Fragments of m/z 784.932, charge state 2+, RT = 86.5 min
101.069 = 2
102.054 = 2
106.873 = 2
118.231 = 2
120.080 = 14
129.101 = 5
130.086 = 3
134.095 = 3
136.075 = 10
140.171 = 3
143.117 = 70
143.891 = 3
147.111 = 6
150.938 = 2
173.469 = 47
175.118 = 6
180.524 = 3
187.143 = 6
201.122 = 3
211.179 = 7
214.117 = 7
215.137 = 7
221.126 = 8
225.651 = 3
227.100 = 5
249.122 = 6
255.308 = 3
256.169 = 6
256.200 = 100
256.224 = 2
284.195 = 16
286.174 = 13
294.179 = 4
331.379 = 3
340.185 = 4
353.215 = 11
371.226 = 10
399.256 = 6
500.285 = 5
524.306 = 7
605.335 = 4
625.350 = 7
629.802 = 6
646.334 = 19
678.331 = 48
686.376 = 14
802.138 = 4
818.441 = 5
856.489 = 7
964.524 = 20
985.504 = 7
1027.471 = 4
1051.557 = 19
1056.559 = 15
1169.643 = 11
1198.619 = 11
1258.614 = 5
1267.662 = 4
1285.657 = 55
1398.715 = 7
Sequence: [+57.0215]-LISFSPELTYTIK
Conf.: 0.60
Observed mass: 1567.849 Da
Matched peaks:
101.069 = 2 unassigned
102.054 = 2 E immonium
106.873 = 2 unassigned
118.231 = 2 unassigned
120.080 = 14 F immonium
129.101 = 5 y1-H2O
130.086 = 3 y1-NH3
134.095 = 3 unassigned
136.075 = 10 Y immonium
140.171 = 3 unassigned
143.117 = 70 a1
143.891 = 3 unassigned
147.111 = 6 y1
150.938 = 2 unassigned
173.469 = 47 unassigned
175.118 = 6 unassigned
180.524 = 3 unassigned
187.143 = 6 internal LT-CO
201.122 = 3 internal IS
211.179 = 7 unassigned
214.117 = 7 unassigned
215.137 = 7 internal LT
221.126 = 8 unassigned
225.651 = 3 unassigned
227.100 = 5 internal PE
249.122 = 6 unassigned
255.308 = 3 unassigned
256.169 = 6 unassigned
256.200 = 100 a2
256.224 = 2 unassigned
284.195 = 16 b2
286.174 = 13 unassigned
294.179 = 4 unassigned
331.379 = 3 unassigned
340.185 = 4 internal PEL
353.215 = 11 b3-H2O
371.226 = 10 b3
399.256 = 6 unassigned
500.285 = 5 b4-H2O
524.306 = 7 y4
605.335 = 4 unassigned
625.350 = 7 y5
629.802 = 6 unassigned
646.334 = 19 unassigned
678.331 = 48 unassigned
686.376 = 14 unassigned
802.138 = 4 unassigned
818.441 = 5 unassigned
856.489 = 7 unassigned
964.524 = 20 y8
985.504 = 7 unassigned
1027.471 = 4 unassigned
1051.557 = 19 y9
1056.559 = 15 unassigned
1169.643 = 11 unassigned
1198.619 = 11 y10
1258.614 = 5 unassigned
1267.662 = 4 y11-H2O
1285.657 = 55 y11
1398.715 = 7 unassigned

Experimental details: The analysed material came from Labeo rohita. Sample conditions: material: intestine tissue; treatment: vehicle (PBS injection); time: 48 hours post infection. Proteins were digested with trypsin. Acquisition: HCD on Orbitrap Fusion.